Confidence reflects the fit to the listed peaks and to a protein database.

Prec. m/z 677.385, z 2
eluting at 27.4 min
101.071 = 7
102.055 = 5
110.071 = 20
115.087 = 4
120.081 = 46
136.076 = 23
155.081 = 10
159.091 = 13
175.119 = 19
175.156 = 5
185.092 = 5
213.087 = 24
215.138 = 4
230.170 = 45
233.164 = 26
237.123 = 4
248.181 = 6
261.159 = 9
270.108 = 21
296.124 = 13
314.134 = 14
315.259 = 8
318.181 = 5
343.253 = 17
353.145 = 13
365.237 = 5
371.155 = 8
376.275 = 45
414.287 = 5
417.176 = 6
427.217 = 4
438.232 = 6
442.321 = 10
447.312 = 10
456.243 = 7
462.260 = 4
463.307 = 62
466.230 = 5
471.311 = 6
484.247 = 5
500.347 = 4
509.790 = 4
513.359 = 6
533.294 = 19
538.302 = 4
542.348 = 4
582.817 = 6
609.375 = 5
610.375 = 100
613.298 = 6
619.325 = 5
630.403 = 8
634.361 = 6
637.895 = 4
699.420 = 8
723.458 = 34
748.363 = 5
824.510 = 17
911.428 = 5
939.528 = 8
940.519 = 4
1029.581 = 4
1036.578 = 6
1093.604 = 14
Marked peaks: 376.275 [y1], 463.307 [y2], 610.375 [y3], 723.458 [y4], 824.510 [y5], 939.528 [y6], 1036.578 [y7], 1093.604 [y8], 261.159 [b2], 318.181 [b3], 509.790 [y7-H2O++], 538.302 [y8-H2O++], 613.298 [b6-H2O], 233.164 [a2], 155.081 [int. GP], 185.092 [int. PD-CO], 213.087 [int. PD], 215.138 [int. TL], 270.108 [int. GPD], 296.124 [int. PDT-H2O], 314.134 [int. PDT], 371.155 [int. GPDT], 417.176 [int. FGPD], 427.217 [int. PDTL], 120.081 [imm F], 230.170 [tag ion]
Assignment: IFGPDTLFSK[TMT6plex] - 99%
Modified residues: a TMT 6/10/11-plex tag on K10
Molecular formula: C62[13C]4H101N12[15N]O17
Calculated monoisotopic mass: 1352.7543 Da
Intensity explained: 64%
Bonds covered: 8 of 9
Source protein: Protein translocase subunit SecA (secA, A0A5P6NC11)
Taxon: Qipengyuania flava
Observed mass: 1352.755 Da
Stretches of unproven order: I1-F2

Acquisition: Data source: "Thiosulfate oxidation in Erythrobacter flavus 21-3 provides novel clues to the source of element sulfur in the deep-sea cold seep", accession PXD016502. Organism(s): Qipengyuania flava. The sample: strain: 21-3; genome: CP032228; material: cells; genotype: wild type; medium: 2216E marine broth in artificial seawater. The peptides result from digestion with trypsin. The instrument in this experiment was Q Exactive Plus; ions were fragmented by HCD.